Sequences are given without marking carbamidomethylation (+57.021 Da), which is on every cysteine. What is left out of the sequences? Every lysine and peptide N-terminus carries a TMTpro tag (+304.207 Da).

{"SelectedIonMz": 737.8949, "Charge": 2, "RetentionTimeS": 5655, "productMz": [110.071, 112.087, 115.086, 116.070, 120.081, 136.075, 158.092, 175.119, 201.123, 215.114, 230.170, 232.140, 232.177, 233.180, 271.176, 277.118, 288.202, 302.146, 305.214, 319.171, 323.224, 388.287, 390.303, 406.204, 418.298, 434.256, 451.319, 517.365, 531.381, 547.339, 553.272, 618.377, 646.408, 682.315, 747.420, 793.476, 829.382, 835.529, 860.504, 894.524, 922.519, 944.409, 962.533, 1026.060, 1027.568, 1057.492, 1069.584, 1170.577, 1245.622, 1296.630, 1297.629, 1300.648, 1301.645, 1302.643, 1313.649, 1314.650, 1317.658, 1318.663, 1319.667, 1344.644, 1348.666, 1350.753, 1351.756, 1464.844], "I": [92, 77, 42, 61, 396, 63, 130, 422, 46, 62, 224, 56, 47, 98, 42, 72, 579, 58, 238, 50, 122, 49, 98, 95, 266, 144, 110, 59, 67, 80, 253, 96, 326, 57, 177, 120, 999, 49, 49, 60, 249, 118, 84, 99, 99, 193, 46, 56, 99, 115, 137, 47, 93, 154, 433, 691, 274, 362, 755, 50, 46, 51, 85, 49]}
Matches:
- LLDFEFSSGR (very high)
Theoretical neutral mass: 1473.7788 Da
Explained intensity: 42%
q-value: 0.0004
From protein: GDH/6PGL endoplasmic bifunctional protein (H6PD, O95479)
Organism: Homo sapiens
Precursor neutral mass: 1473.775 Da
Residues whose order the peaks leave open: none
Matched peaks:
y7	829.382
y1	175.119
immonium F	120.081
b3	646.408
b1	418.298
y5	553.272
b5	922.519
tag ion	305.214
y9	1057.492
y1-17	158.092
b4	793.476
y8	944.409
a1	390.303
y4	406.204
immonium R-17	112.087
b2	531.381
y2-17	215.114
a5	894.524
y3-17	302.146
y6	682.315
y2	232.140
y3	319.171
b6	1069.584

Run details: Organism of origin: Homo sapiens. Cleavage enzyme: trypsin. MS instrument: Orbitrap Exploris 480 | fragmentation: HCD.